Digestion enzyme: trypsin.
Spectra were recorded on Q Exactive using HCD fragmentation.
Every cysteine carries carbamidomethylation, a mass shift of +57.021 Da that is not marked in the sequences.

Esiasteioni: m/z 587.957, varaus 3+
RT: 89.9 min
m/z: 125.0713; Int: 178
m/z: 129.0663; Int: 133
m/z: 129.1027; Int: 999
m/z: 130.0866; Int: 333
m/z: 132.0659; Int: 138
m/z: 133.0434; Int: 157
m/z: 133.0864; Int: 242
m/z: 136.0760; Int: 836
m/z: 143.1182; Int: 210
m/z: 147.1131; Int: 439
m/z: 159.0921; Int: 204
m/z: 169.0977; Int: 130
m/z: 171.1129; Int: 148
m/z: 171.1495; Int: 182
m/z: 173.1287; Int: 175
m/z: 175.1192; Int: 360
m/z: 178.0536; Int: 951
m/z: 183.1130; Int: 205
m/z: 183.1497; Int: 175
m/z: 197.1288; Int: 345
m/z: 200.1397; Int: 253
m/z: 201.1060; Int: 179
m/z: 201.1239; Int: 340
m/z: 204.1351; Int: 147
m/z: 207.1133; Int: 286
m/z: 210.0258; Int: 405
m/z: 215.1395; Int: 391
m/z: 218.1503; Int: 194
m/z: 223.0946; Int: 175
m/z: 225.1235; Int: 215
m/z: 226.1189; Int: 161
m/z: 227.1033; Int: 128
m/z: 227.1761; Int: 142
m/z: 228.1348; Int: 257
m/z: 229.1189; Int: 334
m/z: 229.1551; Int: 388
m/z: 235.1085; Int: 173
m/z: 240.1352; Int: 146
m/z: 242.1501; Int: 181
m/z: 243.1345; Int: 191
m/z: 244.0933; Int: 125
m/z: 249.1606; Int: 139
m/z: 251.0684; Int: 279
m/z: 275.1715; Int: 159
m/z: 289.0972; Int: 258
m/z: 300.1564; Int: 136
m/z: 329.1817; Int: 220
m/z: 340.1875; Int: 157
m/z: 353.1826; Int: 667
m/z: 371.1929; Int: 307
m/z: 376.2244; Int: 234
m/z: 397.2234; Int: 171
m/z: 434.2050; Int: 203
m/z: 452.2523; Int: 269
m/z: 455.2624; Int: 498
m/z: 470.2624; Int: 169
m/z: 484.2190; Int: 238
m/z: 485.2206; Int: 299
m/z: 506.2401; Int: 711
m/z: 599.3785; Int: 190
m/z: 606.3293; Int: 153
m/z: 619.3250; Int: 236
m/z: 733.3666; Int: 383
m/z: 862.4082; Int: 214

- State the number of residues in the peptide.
  15 amino acid residues.

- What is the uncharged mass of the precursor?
  Mass (neutral) 1760.849 Da, computed as (m/z − 1.00728) × 3.

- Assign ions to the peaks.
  {"y1-H2O+": 129.1027, "y1-NH3+": 130.0866, "Imm-C(cam)": 133.0434, "y1+": 147.1131, "y2-H2O+": 200.1397, "y2-NH3+": 201.1239, "a2+": 215.1395, "y2+": 218.1503, "b2-H2O+": 225.1235, "b2+": 243.1345, "internal VEA": 300.1564, "y3-NH3+": 329.1817, "b3-H2O+": 353.1826, "b3+": 371.1929, "b4-H2O+": 452.2523, "b4+": 470.2624, "y4+": 506.2401, "y5+": 619.3250, "y6+": 733.3666, "y7+": 862.4082}

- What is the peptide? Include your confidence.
  ELQVVEAMENICQAK [confident]

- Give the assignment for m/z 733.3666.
  m/z 733.3666 is assigned as y6+, that is, the last 6 residues (NICQAK), charge 1+.

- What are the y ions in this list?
  y1, y2, y4, y5, y6 and y7.